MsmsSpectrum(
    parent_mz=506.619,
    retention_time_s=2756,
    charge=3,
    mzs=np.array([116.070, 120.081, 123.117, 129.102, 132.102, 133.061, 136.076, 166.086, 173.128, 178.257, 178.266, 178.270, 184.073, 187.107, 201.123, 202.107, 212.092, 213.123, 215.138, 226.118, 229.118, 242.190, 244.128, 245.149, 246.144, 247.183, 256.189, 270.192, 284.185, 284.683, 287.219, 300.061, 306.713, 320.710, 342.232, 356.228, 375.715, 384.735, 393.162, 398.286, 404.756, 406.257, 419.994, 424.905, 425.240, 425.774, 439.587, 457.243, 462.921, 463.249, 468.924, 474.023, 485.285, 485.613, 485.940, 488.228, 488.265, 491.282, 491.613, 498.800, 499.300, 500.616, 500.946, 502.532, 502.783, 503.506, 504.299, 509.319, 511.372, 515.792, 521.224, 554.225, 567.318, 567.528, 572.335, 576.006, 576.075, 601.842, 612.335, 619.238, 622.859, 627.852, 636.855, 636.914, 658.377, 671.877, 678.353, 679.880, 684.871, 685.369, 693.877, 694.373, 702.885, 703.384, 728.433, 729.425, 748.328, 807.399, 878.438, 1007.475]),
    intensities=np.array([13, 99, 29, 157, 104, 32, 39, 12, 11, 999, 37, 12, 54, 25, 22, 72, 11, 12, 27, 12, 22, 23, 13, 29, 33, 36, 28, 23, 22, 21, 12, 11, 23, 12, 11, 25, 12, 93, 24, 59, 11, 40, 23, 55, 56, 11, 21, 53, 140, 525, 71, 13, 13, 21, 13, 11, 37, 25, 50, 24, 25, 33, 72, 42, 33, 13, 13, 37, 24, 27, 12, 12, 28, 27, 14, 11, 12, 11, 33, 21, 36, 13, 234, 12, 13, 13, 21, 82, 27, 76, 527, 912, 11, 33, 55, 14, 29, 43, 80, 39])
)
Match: RIKLEAERFENL (confidence 99%)
Molecular formula: C67H112N20O20
Calculated mass: 1516.8362 Da
Matched intensity: 27%
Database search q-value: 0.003
Source protein: Serine--tRNA ligase, cytoplasmic (SARS1, P49591)
Protein positions: 121-132
Taxon: Homo sapiens
Precursor neutral mass: 1516.835 Da
Order taken from the database: R1-I2
Fragment matches: 120.081 (immonium F), 132.102 (y1), 229.118 (y2-NH3), 246.144 (y2), 247.183 (b4-H2O++), 256.189 (b4++), 270.192 (b2), 320.710 (b5++), 356.228 (b6++), 398.286 (b3), 498.800 (b8++), 499.300 (b8++ iso1), 500.616 (prec-H2O+++), 500.946 (prec-NH3+++), 511.372 (b4), 572.335 (b9++), 627.852 (b10-H2O++), 636.855 (b10++), 678.353 (y5), 684.871 (b11-H2O++), 685.369 (b11-NH3++), 693.877 (b11++), 807.399 (y6), 878.438 (y7), 1007.475 (y8)

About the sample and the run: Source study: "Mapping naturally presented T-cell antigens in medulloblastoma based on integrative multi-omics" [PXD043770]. The biological material was derived from Homo sapiens. Recorded for this sample: material: brain tumor tissue; clinical group: medulloblastoma; extract: HLA class II immunoprecipitation (Tü39 and L243). A protease was not used on the sample before the peptides were measured. How were the spectra acquired? On Orbitrap Fusion Lumos, using HCD.